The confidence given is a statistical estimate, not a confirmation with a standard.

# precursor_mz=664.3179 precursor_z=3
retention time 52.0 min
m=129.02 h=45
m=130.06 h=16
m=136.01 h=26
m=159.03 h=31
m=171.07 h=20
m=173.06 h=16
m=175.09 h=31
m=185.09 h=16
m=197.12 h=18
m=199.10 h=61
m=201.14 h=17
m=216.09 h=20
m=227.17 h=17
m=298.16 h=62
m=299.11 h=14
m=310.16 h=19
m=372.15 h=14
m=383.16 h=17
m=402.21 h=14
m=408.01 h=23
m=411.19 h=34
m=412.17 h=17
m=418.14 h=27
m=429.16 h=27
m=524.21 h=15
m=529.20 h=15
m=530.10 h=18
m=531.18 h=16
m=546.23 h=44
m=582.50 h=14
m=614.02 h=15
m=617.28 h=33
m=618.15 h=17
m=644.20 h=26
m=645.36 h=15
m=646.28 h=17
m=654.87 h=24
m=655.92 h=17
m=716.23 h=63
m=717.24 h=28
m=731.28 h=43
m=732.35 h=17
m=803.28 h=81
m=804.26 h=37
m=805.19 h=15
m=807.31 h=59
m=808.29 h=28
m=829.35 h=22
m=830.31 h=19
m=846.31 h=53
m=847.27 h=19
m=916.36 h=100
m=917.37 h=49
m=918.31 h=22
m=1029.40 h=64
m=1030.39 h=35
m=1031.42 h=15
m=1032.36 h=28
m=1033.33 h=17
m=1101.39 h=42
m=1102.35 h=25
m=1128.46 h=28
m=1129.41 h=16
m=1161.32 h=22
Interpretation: no peptide assigned
Observed mass: 1989.932 Da

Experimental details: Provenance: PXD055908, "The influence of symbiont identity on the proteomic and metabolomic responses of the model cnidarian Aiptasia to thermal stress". Source organism: Exaiptasia diaphana. Proteolysis: trypsin. Fragment spectra were generated by HCD and measured on Orbitrap Fusion Lumos. Fragment tolerance: 0.5 m/z.